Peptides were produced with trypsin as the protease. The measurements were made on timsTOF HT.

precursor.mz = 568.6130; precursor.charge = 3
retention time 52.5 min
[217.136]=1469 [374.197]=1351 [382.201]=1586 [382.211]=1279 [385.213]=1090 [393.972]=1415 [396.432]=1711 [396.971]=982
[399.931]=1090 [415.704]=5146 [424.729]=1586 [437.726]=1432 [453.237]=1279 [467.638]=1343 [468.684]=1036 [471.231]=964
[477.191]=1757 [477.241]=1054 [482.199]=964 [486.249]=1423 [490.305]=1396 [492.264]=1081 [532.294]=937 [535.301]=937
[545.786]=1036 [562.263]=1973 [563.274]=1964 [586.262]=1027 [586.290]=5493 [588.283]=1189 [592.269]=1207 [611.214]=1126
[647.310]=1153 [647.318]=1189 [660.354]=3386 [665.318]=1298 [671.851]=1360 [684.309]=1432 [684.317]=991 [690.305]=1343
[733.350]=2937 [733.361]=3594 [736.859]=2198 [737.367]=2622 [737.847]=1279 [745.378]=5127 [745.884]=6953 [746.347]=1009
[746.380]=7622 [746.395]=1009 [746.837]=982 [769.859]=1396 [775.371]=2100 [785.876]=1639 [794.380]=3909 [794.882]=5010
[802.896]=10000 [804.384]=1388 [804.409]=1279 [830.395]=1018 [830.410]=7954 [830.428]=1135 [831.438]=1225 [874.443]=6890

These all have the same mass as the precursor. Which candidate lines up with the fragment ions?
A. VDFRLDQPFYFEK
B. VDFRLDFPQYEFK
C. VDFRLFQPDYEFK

A = VDFRLDQPFYFEK. Counting the matched b and y ions gives 11 for A, 5 for B and 4 for C.

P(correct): 99%
Peak assignments:
415.704	y6++
437.726	b7++
471.231	y7-NH3++
477.241	b8-H2O++
486.249	b8++
586.290	y4+
671.851	y10++
684.309	int PFYFE
733.361	y5+
736.859	y11-NH3++
737.367	y11-NH3++ 13C
745.378	y11++
745.884	y11++ 13C
746.380	b6+
794.380	y12-NH3++
794.882	y12-NH3++ 13C
802.896	y12++
830.410	y6+
874.443	b7+